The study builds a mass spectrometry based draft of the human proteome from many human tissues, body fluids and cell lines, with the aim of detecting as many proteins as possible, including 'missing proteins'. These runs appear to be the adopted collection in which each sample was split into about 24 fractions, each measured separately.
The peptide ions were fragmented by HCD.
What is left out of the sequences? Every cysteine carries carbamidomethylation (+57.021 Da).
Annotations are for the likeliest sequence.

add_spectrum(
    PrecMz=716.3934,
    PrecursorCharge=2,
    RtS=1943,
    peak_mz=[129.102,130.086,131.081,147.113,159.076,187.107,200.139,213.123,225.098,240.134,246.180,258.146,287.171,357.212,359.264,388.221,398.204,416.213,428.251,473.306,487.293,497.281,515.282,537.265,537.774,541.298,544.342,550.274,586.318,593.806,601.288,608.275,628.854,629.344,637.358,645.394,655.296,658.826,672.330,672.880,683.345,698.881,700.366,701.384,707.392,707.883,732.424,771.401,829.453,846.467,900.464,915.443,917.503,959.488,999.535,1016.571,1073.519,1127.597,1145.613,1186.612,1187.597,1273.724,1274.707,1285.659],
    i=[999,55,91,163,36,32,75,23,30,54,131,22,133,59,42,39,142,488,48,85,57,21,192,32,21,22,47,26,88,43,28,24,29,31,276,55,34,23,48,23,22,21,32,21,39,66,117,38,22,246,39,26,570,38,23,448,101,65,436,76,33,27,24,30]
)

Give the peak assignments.
y(1)-H2O = 129.102; y(1)-NH3 = 130.086; a(2) = 131.081; y(1) = 147.113; b(2) = 159.076; internal AK = 200.139; internal KE-H2O = 240.134; y(2) = 246.180; internal KE = 258.146; b(3) = 287.171; internal KEV = 357.212; y(3) = 359.264; a(4) = 388.221; b(4)-H2O = 398.204; b(4) = 416.213; internal AKEV = 428.251; y(4) = 473.306; b(5) = 515.282; b(11)++ = 537.265; y(5) = 544.342; b(6) = 586.318; b(12)++ = 593.806; y(12)++ = 637.358; y(6) = 645.394; y(13)++ = 672.880; b(7) = 700.366; precursor-H2O++ = 707.392; precursor-NH3++ = 707.883; y(7) = 732.424; y(8) = 846.467; y(9) = 917.503; y(10) = 1016.571; b(11) = 1073.519; y(11)-H2O = 1127.597; y(11) = 1145.613; b(12) = 1186.612

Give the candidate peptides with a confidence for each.
SAKEVANSTANLVK
Conf.: very high

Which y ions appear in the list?
y1, y2, y3, y4, y5, y6, y7, y8, y9, y10, y11, y12 and y13.

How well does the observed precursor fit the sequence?
Error -0.5 ppm vs. calculated m/z 716.3937.

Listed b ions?
b2, b3, b4, b5, b6, b7, b11 and b12.

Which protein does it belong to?
Talin-1 (TLN1, Q9Y490), residues 1528 to 1541; the same sequence is also encoded elsewhere (other genes: 1).